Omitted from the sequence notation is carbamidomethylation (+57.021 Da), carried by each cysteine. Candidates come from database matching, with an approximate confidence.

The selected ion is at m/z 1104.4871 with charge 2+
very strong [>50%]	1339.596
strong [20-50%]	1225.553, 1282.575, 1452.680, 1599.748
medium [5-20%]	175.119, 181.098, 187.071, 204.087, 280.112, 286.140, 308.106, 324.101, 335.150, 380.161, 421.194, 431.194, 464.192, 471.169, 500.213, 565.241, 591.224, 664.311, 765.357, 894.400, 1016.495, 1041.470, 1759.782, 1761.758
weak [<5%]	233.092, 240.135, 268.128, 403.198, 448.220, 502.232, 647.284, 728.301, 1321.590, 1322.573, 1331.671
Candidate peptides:
* EGVYCFLGGPSFETVTECR | high
PTMs: only the fixed ones
Formula: C96H142N24O32S2
Error: -3.0 ppm
Share of listed intensity explained: 87%
Protein match: Purine nucleoside phosphorylase (DPMN_126390, A0A9D4JY33)
Organism: Dreissena polymorpha
Stretches of unproven order: E1-G2, P10-S11
Fragment matches:
| m/z | ion |
|---|---|
| 175.119 | y1 |
| 187.071 | b2 |
| 268.128 | b3-H2O |
| 280.112 | int. CF-CO |
| 286.140 | b3 |
| 308.106 | int. CF |
| 324.101 | int. YC |
| 335.150 | y2 |
| 421.194 | int. CFL |
| 431.194 | b4-H2O |
| 464.192 | y3 |
| 471.169 | int. YCF |
| 565.241 | y4 |
| 591.224 | b5-H2O |
| 647.284 | y5-NH3 |
| 664.311 | y5 |
| 765.357 | y6 |
| 894.400 | y7 |
| 1041.470 | y8 |
| 1225.553 | y10 |
| 1282.575 | y11 |
| 1321.590 | y12-H2O |
| 1322.573 | y12-NH3 |
| 1339.596 | y12 |
| 1452.680 | y13 |
| 1599.748 | y14 |
| 1759.782 | y15 |

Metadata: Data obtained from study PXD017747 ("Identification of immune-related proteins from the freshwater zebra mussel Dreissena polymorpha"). Derived from Dreissena polymorpha. Protein cleavage by trypsin. Acquisition was done on Q Exactive HF.